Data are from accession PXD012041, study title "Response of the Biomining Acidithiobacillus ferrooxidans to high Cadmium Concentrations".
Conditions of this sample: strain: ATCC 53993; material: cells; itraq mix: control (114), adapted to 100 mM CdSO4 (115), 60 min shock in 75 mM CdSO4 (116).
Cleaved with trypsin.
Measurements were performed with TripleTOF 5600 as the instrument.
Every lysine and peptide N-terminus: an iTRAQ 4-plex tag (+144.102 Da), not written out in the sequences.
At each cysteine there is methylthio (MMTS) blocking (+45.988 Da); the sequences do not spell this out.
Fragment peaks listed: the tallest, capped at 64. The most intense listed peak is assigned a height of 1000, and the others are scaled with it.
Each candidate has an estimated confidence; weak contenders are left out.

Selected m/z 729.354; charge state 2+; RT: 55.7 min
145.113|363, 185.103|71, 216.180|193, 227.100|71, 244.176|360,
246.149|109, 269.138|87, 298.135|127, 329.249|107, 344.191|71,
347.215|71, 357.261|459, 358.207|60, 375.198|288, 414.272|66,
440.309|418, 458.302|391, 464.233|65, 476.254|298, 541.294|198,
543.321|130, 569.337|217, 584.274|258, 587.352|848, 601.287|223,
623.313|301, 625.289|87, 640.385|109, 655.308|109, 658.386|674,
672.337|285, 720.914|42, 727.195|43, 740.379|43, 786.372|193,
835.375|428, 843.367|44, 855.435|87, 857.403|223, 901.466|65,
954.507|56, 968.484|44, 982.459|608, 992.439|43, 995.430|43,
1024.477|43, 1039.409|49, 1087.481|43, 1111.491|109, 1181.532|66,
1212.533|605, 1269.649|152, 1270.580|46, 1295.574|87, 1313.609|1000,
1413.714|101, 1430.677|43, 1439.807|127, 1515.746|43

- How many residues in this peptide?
  11 residues long.

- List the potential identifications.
  TTEFYAPEAER (secure)

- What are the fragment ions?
  375.20 y3
476.25 b3
584.27 y5-17
601.29 y5
623.31 b4
655.31 y6-17
672.34 y6
786.37 b5
835.38 y7
857.40 b6
982.46 y8
1111.49 y9
1212.53 y10